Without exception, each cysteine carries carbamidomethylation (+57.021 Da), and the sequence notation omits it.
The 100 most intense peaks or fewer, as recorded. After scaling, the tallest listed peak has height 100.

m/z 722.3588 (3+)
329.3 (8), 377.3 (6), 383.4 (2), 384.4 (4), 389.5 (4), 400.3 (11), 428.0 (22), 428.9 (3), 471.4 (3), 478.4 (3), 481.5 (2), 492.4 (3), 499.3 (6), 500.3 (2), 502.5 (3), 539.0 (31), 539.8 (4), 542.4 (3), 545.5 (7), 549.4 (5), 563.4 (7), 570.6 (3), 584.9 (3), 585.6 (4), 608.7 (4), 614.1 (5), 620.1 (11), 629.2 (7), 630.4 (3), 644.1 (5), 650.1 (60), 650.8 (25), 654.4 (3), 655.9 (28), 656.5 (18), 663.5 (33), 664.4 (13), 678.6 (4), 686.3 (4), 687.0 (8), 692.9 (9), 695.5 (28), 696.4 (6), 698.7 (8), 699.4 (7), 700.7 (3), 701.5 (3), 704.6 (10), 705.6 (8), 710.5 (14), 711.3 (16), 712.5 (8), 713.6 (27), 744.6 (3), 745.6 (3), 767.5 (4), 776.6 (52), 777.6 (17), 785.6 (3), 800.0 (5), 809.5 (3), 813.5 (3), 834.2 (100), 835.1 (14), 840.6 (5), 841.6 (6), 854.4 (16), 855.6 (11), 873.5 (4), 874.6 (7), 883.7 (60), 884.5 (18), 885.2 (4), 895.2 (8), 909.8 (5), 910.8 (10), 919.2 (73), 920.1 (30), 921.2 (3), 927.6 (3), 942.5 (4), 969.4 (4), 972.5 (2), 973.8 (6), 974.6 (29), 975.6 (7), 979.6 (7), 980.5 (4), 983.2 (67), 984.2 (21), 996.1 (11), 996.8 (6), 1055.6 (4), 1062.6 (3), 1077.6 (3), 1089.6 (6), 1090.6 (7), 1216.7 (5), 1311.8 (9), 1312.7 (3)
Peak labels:
y3 377.3
y5 629.2
y7 854.4
y7^2 428.0
y8 969.4
y9^2 563.4
y10^2 620.1
y11^2 663.5
y13^2 776.6
y14^2 834.2
y15^2 883.7
y16^2 919.2
y17^2 983.2
y17^3 655.9
b3 329.3
b4 400.3
b5 499.3
b8 840.6
b9 927.6
b12 1311.8
b12^2 656.5
b18^2 996.1
b5 iso1 500.3
y7 iso1 855.6
b12 iso1 1312.7
Possible identities:
1. AEQAVDLLSLRDPQHDSDR - firm
Calculated mass: 2164.0509 Da; Precursor mass error: +1.7 ppm; Backbone bonds with an ion: 13 of 18; Measured neutral mass: 2164.055 Da; Residues the ladder does not order: A1-E2, P13-Q14, H15-D16, S17-D18

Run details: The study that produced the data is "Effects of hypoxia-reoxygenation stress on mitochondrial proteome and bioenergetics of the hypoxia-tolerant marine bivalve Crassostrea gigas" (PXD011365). Derived from Magallana gigas. Sample conditions: material: gill mitochondria; extract: phosphoprotein-enriched mitochondrial proteins. Proteolysis was carried out with trypsin. Low-resolution MS/MS; allow 0.5 m/z on fragment masses.